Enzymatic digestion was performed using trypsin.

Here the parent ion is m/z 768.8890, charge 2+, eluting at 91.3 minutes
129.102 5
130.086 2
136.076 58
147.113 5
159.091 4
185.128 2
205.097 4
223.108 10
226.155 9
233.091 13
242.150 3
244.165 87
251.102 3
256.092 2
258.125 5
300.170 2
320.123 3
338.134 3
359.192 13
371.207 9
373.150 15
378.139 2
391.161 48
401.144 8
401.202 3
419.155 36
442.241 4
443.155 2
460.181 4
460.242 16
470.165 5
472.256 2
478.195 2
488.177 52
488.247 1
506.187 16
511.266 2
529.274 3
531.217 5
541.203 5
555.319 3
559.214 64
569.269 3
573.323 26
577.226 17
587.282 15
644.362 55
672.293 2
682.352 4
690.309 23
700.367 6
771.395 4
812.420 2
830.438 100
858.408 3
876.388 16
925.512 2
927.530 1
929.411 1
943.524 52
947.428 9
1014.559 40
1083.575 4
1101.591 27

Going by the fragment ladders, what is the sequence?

Precursor neutral mass is 1535.763 Da (m/z 768.8890, charge state 2+).

In the y series, reading runs from the C-terminus and begins at water plus a proton (19.018):
y1 147.113: +128.095 = K
y2 244.165: +97.052 = P
y3 359.192: +115.027 = D
y4 460.242: +101.050 = T
y5 573.323: +113.081 = L/I
y6 644.362: +71.039 = A
y7 830.438: +186.076 = W
y8 943.524: +113.086 = L/I
y9 1014.559: +71.035 = A
y10 1101.591: +87.032 = S
Whole peptide (MH+) minus the last y ion: 435.18 = an unread stretch

Sequence with mass gaps: [gap 435.18]SALWALTDPK. Mass does not tell L from I, so L stands for either.

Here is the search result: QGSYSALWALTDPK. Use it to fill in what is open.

435.18 Da is QGSY, whose residues add up to 435.175.
Whole peptide: calculated 1535.762 Da, measured 1535.763.

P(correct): 99%
Labelled peaks:
| m/z | ion |
|---|---|
| 830.438 | y7 |
| 244.165 | y2 |
| 136.076 | Y immonium |
| 644.362 | y6 |
| 943.524 | y8 |
| 1014.559 | y9 |
| 419.155 | b4-NH3 |
| 1101.591 | y10 |
| 573.323 | y5 |
| 690.309 | b7-NH3 |
| 577.226 | b6-NH3 |
| 506.187 | b5-NH3 |
| 876.388 | b8-NH3 |
| 460.242 | y4 |
| 359.192 | y3 |
| 233.091 | internal-SY-H2O |
| 223.108 | internal-SY-CO |
| 947.428 | b9-NH3 |
| 371.207 | internal-ALW |
| 226.155 | y2-H2O |
| 147.113 | y1 |
| 258.125 | internal-WA |
| 129.102 | y1-H2O |
| 159.091 | W immonium |
| 442.241 | internal-ALWA |
| 1083.575 | y10-H2O |
| 555.319 | y5-H2O |
| 251.102 | internal-SY |
| 401.202 | internal-ALTD |
| 320.123 | internal-SYS-H2O |
| 338.134 | internal-SYS |
| 300.170 | internal-LW |
| 185.128 | internal-AL |
| 472.256 | internal-WALT |
| 130.086 | y1-NH3 |
| 256.092 | b3-NH3 |
| 925.512 | y8-H2O |